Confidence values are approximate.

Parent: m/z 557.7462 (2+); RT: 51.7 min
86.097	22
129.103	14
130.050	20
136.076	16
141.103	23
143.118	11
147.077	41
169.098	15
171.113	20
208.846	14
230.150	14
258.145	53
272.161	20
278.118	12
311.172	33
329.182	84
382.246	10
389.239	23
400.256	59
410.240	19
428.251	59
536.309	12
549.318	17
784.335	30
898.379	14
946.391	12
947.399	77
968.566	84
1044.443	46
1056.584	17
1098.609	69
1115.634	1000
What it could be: {"APYMRSMMQ": "90%"}
PTMs: none; Theoretical neutral mass: 1113.4769 Da; Explained intensity: 7%; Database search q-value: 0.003; Stretches of unproven order: A1-P2, Y3-M7
Peak labels: 130.050 [y1-NH3] | 136.076 [immonium Y] | 141.103 [a2] | 147.077 [y1] | 169.098 [b2] | 278.118 [y2] | 946.391 [y7]

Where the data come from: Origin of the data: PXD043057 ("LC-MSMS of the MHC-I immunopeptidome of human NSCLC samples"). This one is from Homo sapiens. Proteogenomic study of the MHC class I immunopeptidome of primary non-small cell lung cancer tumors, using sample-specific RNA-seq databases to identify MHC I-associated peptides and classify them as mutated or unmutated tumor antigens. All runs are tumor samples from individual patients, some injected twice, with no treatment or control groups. The sample: material: lung tumor tissue; clinical group: non-small cell lung carcinoma; extract: MHC class I immunoprecipitation (W6/32), eluted peptides. No protease step here; the peptides were measured undigested. The measurements were made on orbitrap.